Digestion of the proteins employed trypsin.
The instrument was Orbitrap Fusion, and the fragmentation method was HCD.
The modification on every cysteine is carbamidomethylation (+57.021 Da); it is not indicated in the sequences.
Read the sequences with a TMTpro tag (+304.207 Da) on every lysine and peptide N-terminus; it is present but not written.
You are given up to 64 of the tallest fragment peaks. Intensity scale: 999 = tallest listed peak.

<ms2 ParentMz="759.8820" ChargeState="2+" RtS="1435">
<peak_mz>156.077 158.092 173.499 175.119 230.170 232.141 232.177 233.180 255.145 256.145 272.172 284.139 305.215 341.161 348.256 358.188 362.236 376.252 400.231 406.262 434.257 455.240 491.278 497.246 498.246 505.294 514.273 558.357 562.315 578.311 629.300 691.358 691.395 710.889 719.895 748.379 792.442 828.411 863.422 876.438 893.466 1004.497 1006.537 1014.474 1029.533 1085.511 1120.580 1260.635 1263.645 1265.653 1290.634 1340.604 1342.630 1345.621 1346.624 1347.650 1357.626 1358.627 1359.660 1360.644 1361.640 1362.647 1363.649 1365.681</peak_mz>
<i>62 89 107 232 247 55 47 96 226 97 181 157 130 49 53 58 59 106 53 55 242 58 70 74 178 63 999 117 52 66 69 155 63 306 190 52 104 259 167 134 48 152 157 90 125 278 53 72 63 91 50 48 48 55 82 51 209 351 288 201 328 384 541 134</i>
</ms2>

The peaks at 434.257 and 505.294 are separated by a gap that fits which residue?
The peaks are 71.037 apart, matching alanine (A) with residue mass 71.037.

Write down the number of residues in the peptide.
It contains 11 residues.

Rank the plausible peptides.
  EAGEGQQPWGR (prob. 0.99)

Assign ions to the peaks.
mz,ion
158.092,y1-NH3
175.119,y1
232.141,y2
305.215,intact tag
341.161,internal-PWG
406.262,a1
434.257,b1
498.246,y4-NH3
505.294,b2
562.315,b3
691.358,b4
748.379,b5
828.411,y7
876.438,b6
1004.497,b7
1014.474,y9
1085.511,y10
Likely interfering peptide: GESLTVDNQPR, 2+, precursor 760.40. Ions: y2 272.172, y3 400.231, b2 491.278, y4 514.273, b3 578.311, y5 629.300, b4 691.395, b5 792.442, b7 1006.537, y9 1029.533, b8 1120.580